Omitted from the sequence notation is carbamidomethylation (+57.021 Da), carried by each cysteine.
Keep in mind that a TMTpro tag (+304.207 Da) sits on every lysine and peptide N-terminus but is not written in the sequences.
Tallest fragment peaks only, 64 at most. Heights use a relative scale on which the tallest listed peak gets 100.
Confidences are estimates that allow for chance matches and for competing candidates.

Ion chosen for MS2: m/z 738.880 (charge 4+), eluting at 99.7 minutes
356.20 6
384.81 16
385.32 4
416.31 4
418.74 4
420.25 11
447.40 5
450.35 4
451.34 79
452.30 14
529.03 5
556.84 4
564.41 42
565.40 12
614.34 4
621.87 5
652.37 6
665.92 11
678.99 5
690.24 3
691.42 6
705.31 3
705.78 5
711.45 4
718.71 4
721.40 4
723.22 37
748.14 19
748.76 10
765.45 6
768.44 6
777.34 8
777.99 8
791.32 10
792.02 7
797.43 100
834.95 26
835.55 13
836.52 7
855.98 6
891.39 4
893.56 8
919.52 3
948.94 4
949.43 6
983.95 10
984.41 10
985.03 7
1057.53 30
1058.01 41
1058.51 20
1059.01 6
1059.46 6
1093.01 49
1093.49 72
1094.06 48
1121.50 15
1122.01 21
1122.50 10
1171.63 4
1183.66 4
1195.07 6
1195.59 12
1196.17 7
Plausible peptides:
  AFEIAGYDAETVEHEFAGM[Oxidation]LK [0.99]
Modified residues: oxidation on M19 | Monoisotopic mass: 2951.4872 Da | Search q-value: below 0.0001 | Protein match: Aspartate--tRNA ligase (aspS, A0A291QBJ1)
Ions assigned:
384.81 → y_4^2+
420.25 → y_5^2+
451.34 → y_1
452.30 → y_1 isotope
564.41 → y_2
565.40 → y_2 isotope
652.37 → b_3
691.42 → y_9^2+
711.45 → y_3
765.45 → b_4
768.44 → y_4
777.34 → b_12-18^2+
791.32 → y_11^2+
855.98 → y_12^2+
891.39 → y_13^2+
893.56 → b_6
919.52 → b_14^2+
948.94 → y_14^2+
984.41 → b_15^2+
1057.53 → b_16^2+
1093.49 → b_17^2+
1122.01 → b_18^2+
1171.63 → b_8
1195.07 → b_19^2+

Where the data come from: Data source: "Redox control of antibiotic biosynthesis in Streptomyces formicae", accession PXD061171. Source organism: Streptomyces formicae. Conditions of this sample: material: whole-cell biomass; medium: SFM agar; time: 5 days growth. Proteins were cut into peptides with trypsin. Setup: Orbitrap Eclipse, CID. Fragments were measured at unit resolution, so match them within 0.5 m/z.